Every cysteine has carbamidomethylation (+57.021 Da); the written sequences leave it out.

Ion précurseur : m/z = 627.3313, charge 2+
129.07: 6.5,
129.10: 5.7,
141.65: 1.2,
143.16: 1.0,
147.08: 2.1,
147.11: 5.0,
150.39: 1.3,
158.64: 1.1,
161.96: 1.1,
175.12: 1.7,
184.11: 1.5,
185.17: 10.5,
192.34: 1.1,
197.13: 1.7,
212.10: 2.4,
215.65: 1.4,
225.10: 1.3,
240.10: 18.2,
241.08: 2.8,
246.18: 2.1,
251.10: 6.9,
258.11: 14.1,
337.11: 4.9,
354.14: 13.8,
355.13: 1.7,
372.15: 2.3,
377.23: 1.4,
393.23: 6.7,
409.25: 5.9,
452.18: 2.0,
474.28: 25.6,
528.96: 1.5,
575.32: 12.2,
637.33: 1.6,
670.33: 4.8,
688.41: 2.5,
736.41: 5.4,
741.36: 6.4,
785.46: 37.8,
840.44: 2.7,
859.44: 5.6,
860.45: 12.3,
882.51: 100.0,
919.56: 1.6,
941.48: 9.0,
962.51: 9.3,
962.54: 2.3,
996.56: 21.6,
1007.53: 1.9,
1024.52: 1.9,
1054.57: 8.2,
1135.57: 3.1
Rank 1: EQNPPITPMVK
Estimated probability: 0.99
Chemical formula: C55H92N14O17S
Calculated monoisotopic mass: 1252.6486 Da
Mass error: -0.4 ppm
Share of listed intensity explained: 70%
Backbone bonds with an ion: 9 of 10
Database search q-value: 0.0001
Source protein: Importin subunit alpha (LOC113498599, A0A7E5W2I6)
Protein positions: 103-113
Measured neutral mass: 1252.648 Da
Marked peaks: 129.10 y1-H2O, 147.11 y1, 184.11 int(NP-CO), 212.10 int(NP), 240.10 b2-H2O, 241.08 b2-NH3, 246.18 y2, 258.11 b2, 354.14 b3-H2O, 372.15 b3, 377.23 y3, 393.23 y7^2, 409.25 int(PPIT), 452.18 b4-NH3, 474.28 y4, 575.32 y5, 688.41 y6, 785.46 y7, 882.51 y8, 996.56 y9

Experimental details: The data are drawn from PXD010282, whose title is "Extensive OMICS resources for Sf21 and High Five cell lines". Organisms in this study: Spodoptera frugiperda and Trichoplusia ni. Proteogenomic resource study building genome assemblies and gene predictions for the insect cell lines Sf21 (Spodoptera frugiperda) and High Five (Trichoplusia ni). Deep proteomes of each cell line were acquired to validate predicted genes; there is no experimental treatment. Recorded for this sample: strain: High Five; material: cells; extract: tryptic peptides, high pH reversed-phase prefractionated; method: MaxQuant Andromeda peak list, HCD FTMS. The digest was prepared with trypsin. Fragments with a clear isotope pattern were recalculated as singly charged ions.